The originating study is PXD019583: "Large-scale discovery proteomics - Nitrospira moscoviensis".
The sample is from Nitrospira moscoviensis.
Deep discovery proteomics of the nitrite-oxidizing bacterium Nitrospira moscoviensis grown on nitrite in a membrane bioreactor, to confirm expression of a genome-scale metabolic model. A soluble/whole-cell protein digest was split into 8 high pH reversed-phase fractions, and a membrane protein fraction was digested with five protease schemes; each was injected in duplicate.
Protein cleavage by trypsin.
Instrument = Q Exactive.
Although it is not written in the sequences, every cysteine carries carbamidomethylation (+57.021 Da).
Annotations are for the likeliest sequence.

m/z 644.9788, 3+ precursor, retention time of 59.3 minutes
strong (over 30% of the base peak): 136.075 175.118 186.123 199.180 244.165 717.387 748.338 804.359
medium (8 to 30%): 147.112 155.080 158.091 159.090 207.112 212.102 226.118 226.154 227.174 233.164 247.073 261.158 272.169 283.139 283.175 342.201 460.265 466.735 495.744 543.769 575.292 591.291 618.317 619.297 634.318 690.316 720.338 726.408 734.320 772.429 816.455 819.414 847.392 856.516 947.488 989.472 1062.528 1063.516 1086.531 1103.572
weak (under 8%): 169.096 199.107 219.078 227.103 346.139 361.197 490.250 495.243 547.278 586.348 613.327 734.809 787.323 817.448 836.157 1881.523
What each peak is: y1-17 (158.09), immonium W (159.09), y1 (175.12), internal PGK (283.18), y2 (361.20), y3 (460.27), y7(2+) (466.74), b3 (490.25), y8(2+) (495.24), y8(2+) iso1 (495.74), y9(2+) (543.77), y4 (575.29), b4 (619.30), y5 (690.32), b5 (748.34), y6 (804.36), y8 (989.47), y9 (1086.53)
Matches:
1) RWFEEVPGKNDDVWR 99%
Elemental formula: C88H125N25O25
Monoisotopic mass: 1931.9278 Da
Precursor mass error: -6.9 ppm
Explained intensity: 36%
Bonds covered: 12 of 14
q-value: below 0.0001
Protein match: Uncharacterized protein (NITMOv2_4591, A0A0K2GJ39)
Species: Nitrospira moscoviensis
Another precursor seems to contribute: LIDMVVVTGGER, charge 2, m/z 644.85; its peaks: b2 (227.17), b3 (342.20), y6 (618.32), y7 (717.39), y8 (816.46), y10 (1062.53)